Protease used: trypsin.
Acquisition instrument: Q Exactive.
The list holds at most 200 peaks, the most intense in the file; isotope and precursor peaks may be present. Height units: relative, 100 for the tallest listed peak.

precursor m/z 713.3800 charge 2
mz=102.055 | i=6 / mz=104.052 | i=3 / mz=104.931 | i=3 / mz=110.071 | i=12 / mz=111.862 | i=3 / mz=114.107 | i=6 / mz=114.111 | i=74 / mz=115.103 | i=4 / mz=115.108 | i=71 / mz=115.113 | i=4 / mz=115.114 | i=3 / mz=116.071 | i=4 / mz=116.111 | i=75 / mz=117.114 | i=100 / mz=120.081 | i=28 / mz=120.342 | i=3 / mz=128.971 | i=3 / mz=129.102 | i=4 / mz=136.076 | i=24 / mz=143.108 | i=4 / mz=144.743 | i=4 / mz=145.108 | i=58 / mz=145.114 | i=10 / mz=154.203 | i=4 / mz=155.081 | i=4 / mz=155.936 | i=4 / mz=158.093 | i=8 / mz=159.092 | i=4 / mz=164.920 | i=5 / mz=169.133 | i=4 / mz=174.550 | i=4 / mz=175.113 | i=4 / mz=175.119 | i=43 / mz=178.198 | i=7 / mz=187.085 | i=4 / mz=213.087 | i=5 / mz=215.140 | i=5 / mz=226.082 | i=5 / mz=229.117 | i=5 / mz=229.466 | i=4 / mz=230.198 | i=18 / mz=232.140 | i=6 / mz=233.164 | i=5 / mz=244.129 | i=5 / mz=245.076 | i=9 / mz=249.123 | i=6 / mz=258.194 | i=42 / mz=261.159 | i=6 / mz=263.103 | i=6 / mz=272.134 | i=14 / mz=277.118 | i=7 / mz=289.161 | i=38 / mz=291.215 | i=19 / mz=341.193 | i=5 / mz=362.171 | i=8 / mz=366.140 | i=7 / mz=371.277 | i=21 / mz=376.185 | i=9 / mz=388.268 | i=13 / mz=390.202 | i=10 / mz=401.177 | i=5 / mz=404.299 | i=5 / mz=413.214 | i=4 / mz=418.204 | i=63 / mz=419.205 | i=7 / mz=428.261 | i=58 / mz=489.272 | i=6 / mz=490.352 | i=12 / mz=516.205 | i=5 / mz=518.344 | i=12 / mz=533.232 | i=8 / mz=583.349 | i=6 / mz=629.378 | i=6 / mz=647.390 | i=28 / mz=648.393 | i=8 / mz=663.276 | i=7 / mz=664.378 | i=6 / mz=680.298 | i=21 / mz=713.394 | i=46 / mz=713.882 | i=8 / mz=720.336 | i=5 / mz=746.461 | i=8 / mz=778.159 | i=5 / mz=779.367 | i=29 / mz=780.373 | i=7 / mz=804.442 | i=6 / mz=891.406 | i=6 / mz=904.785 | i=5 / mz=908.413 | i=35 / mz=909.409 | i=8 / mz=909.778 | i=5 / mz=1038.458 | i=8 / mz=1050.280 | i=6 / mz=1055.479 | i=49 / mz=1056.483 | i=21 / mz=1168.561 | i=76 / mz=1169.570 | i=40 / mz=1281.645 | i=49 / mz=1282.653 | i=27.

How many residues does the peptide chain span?
It contains 10 residues.

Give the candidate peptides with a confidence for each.
[iTRAQ4plex]-ILFEVFDENR - 85%; alternatively [iTRAQ4plex]-LLFEVFDENR - 15%
Mass alone cannot separate the I and L versions.

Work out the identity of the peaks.
102.055 immonium E, 114.107 reporter ion, 114.111 reporter ion, 115.103 reporter ion, 115.108 reporter ion, 115.113 reporter ion, 115.114 reporter ion, 116.111 reporter ion, 117.114 reporter ion, 120.081 immonium F, 145.108 intact tag, 158.093 y1-NH3+, 175.119 y1+, 229.117 EV internal, 230.198 a1+, 233.164 LF-CO internal, 245.076 DE internal, 249.123 FE-CO internal, 258.194 b1+, 261.159 LF internal, 263.103 FD internal, 272.134 y2-NH3+, 277.118 FE internal, 289.161 y2+, 362.171 VFD internal, 371.277 b2+, 376.185 FEV internal, 390.202 LFE internal, 401.177 y3-NH3+, 418.204 y3+, 419.205 y3+ isotope, 489.272 LFEV internal, 490.352 a3+, 516.205 y4-NH3+, 518.344 b3+, 533.232 y4+, 629.378 b4-H2O+, 647.390 b4+, 648.393 b4+ isotope, 663.276 y5-NH3+, 680.298 y5+, 746.461 b5+, 779.367 y6+, 780.373 y6+ isotope, 908.413 y7+, 909.409 y7+ isotope, 1038.458 y8-NH3+, 1055.479 y8+, 1056.483 y8+ isotope, 1168.561 y9+, 1169.570 y9+ isotope

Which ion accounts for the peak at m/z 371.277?
The signal at m/z 371.277 is annotated b2+: the first 2 residues (IL), charge 1+.